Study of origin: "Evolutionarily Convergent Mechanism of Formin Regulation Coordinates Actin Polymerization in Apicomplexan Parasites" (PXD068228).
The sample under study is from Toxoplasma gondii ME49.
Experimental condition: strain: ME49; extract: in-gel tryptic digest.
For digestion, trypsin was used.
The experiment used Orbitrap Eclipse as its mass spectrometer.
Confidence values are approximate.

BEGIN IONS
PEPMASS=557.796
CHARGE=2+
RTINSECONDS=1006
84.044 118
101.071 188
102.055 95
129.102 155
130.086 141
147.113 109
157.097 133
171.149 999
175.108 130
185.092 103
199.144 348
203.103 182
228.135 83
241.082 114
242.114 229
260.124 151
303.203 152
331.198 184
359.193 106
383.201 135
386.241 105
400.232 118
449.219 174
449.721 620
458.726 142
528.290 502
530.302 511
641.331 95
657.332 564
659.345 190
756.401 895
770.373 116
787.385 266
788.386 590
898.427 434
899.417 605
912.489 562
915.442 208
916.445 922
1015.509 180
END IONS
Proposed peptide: TTGVVEGAPQR
Certainty: 0.99
Mods: none
Chemical formula: C46H79N15O17
Backbone bonds with an ion: 6 of 10
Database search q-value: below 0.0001
Taxon: Toxoplasma gondii
Order not shown by the fragments: G7-A8, P9-R11
Assignments: {"84.044": "immonium E-H2O", "101.071": "immonium Q", "102.055": "immonium E", "175.108": "a2+", "185.092": "b2-H2O+", "203.103": "b2+", "242.114": "b3-H2O+", "260.124": "b3+", "331.198": "a4+", "359.193": "b4+", "383.201": "y3-NH3+", "400.232": "y3+", "528.290": "y5+", "657.332": "y6+", "756.401": "y7+", "912.489": "y9+"}